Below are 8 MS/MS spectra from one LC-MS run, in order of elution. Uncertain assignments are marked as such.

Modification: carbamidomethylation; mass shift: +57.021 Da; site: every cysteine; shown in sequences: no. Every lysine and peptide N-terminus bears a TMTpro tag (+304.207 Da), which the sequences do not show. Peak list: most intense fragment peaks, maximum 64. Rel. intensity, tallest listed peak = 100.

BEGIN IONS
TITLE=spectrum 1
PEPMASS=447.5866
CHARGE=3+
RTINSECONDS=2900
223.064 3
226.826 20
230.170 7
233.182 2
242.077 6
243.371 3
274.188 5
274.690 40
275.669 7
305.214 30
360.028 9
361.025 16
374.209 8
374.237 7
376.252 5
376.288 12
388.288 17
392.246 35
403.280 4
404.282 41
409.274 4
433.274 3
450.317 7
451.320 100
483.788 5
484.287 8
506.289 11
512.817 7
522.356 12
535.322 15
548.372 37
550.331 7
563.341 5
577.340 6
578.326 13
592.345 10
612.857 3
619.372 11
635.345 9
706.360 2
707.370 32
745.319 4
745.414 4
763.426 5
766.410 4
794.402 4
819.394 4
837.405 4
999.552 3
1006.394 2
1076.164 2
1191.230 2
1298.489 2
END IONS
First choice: SWGSD(-18.01)AK (75%); else SWGS(-18.01)DAK (10%)
Fragment annotation under the best match: int. GSD(-18.01) (242.077), tag ion (305.214), b1 (392.246), y1 (451.320), y2 (522.356), a2 (550.331), b2 (578.326), y3 (619.372), b3 (635.345), y5-H2O (745.414), y5 (763.426), b5 (819.394)

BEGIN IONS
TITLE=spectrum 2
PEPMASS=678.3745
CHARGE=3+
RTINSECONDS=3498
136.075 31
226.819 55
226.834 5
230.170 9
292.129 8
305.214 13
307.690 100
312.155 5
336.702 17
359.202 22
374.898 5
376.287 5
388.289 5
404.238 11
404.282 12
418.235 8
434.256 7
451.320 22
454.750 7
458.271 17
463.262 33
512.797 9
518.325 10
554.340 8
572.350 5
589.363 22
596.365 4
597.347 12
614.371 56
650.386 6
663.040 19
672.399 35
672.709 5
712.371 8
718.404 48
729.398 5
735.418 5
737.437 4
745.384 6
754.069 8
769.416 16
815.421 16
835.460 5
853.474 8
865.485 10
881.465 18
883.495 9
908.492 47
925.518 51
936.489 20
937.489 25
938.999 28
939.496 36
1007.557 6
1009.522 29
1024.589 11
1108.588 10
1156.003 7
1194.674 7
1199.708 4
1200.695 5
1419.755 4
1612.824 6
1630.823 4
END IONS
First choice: VGGAT(+27.99)YQVPVDVRPSR (80%); else another sequence or form (20%)
Fragment annotation: imm Y (136.075), int. YQ (292.129), tag ion (305.214), y5^2+ (307.690), int. PVD (312.155), y3 (359.202), a1 (376.287), b1 (404.282), y8-NH3^2+ (454.750), y8^2+ (463.262), y9^2+ (512.797), b3 (518.325), b4 (589.363), y5-H2O (596.365), y5-NH3 (597.347), y5 (614.371), y6-NH3 (712.371), b5 (718.404), y6 (729.398), y15^2+ (815.421), a6 (853.474), b6 (881.465), y8-NH3 (908.492), y8 (925.518), y9-NH3 (1007.557), b7 (1009.522), y9 (1024.589), b8 (1108.588)

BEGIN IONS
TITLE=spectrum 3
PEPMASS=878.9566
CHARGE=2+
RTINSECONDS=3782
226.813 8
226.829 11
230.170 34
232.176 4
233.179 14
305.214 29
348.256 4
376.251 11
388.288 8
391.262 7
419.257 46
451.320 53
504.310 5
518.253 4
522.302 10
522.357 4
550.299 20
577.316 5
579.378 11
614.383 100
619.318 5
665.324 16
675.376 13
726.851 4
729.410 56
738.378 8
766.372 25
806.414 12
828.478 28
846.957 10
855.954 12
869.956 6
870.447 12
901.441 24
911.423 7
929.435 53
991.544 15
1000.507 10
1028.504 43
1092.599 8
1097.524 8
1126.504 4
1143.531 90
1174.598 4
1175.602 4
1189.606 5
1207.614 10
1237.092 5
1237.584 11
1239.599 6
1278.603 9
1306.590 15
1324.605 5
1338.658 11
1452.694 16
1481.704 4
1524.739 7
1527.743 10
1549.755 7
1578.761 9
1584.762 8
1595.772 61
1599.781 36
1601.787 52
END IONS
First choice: NMS(+27.99)TYVDYK (85%); else another sequence or form (15%)
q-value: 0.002
Order not fixed by the main ion series: none
Fragment annotation: tag ion (305.214), a1 (391.262), b1 (419.257), y1 (451.320), a2 (522.302), b2 (550.299), y2 (614.383), b3 (665.324), y3 (729.410), a4 (738.378), b4 (766.372), y4 (828.478), parent-H2O^2+ (869.956), parent-NH3^2+ (870.447), a5 (901.441), b5-H2O (911.423), b5 (929.435), y5 (991.544), a6 (1000.507), b6 (1028.504), y6 (1092.599), b7-NH3 (1126.504), b7 (1143.531), y7-H2O (1189.606), y7 (1207.614), a8 (1278.603), b8 (1306.590), y8 (1338.658)

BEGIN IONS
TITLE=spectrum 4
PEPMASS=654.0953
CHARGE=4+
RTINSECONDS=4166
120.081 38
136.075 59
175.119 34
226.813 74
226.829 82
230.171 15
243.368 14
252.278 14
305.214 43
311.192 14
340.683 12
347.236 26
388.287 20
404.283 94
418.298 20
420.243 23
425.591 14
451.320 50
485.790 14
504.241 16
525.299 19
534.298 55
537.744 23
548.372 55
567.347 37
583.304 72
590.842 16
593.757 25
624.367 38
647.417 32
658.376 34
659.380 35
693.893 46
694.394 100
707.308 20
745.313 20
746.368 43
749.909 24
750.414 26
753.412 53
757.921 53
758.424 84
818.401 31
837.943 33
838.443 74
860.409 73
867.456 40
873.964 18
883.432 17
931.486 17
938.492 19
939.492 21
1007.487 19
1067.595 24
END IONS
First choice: VYGENACQALFQSRPEAIVR with an M+1 precursor (99%)
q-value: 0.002
Order not fixed by the main ion series: L10-V19
Fragment annotation: imm F (120.081), imm Y (136.075), y1 (175.119), tag ion (305.214), b1 (404.283), b2 (567.347), b3 (624.367), y11^2+ (658.376), y12^2+ (693.893), y12^2+ isotope (694.394), b4 (753.412), y13^2+ (757.921), y13^2+ isotope (758.424), y14^2+ (837.943), y14^2+ isotope (838.443), b5 (867.456), b6 (938.492), b6 isotope (939.492)

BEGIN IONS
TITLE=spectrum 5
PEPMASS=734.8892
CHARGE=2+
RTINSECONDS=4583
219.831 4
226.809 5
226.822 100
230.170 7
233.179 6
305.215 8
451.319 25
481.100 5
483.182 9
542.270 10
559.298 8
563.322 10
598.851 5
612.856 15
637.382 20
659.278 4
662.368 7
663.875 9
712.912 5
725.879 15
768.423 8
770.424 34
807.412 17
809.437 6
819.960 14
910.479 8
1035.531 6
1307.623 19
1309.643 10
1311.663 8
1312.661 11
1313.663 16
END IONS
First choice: EIDFTPPW(+3.99)R (85%); else another sequence or form (15%)
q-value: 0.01
Protein match: Lysine--tRNA ligase (lysS, Q6MKP9)
Species: Bdellovibrio bacteriovorus
Order not fixed by the main ion series: I2-D3, P6-R9
Fragment annotation: tag ion (305.215), y4-NH3 (542.270), y4 (559.298), b3 (662.368), parent-H2O^2+ (725.879), y6 (807.412), b4 (809.437), b5 (910.479), y8 (1035.531)

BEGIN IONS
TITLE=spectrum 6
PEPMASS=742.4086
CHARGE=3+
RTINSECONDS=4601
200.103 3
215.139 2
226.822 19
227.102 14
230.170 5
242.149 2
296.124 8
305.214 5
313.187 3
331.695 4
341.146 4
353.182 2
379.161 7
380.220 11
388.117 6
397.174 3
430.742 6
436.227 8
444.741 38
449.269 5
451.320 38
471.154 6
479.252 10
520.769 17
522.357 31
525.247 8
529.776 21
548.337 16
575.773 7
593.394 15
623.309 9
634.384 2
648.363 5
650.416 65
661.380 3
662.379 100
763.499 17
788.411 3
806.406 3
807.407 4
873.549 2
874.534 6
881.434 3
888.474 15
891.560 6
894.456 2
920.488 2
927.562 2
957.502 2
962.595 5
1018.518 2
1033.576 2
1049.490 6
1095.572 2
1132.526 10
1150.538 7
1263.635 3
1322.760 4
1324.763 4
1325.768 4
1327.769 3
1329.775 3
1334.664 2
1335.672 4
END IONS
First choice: no reliable match

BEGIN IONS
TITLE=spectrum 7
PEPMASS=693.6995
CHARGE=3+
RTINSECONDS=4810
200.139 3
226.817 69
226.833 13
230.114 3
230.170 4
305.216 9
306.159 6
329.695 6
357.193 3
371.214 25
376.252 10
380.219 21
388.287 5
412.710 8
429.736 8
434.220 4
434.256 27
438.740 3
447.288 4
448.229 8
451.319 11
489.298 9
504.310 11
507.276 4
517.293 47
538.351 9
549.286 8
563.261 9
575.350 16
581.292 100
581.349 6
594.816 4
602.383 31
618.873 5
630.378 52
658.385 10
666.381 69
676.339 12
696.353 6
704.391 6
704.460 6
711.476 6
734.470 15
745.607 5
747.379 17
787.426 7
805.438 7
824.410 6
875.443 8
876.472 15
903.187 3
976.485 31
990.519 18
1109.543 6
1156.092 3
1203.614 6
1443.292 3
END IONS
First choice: AAGAT(+27.99)TANITQAIEQMR (55%); else AAGATT(+27.99)ANITQAIEQMR (35%)
Fragment annotation under the best match: tag ion (305.216), y2 (306.159), b1 (376.252), y3 (434.220), b2 (447.288), b3 (504.310), y4 (563.261), b4 (575.350), y5 (676.339), b5 (704.391), y6 (747.379), b6-H2O (787.426), b6 (805.438), y7 (875.443), b7 (876.472), y8 (976.485), b8 (990.519), y10 (1203.614)

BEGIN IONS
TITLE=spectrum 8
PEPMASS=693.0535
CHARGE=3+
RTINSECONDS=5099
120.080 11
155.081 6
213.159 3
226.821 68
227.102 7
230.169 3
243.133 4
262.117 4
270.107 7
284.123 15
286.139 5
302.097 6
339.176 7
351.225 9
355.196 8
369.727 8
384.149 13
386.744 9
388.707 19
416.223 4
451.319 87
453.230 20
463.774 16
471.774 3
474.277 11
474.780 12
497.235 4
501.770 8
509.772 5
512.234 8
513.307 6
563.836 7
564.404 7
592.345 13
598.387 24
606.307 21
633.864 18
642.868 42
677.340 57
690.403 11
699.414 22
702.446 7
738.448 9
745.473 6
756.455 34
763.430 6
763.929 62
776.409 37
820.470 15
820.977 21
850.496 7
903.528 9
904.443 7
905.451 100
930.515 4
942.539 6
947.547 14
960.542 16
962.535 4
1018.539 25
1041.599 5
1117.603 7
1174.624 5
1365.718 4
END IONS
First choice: EGDAVQ(+0.98)LVGFGTFK (99%)
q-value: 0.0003
Order not fixed by the main ion series: E1-D3, G11-T12
Fragment annotation: imm F (120.080), int. LV (213.159), int. Q(+0.98)L (243.133), int. GFG (262.117), int. DAV (286.139), y4-H2O^2+ (369.727), y1 (451.319), y6-H2O^2+ (471.774), y2 (598.387), b3 (606.307), b4 (677.340), y4-H2O (738.448), y4 (756.455), b5 (776.409), y5 (903.528), b6 (905.451), y6-H2O (942.539), y6 (960.542), b7 (1018.539), y7-H2O (1041.599), b8 (1117.603), b9 (1174.624)

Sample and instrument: Cleavage enzyme: trypsin. The measurements were made on Orbitrap Fusion Lumos.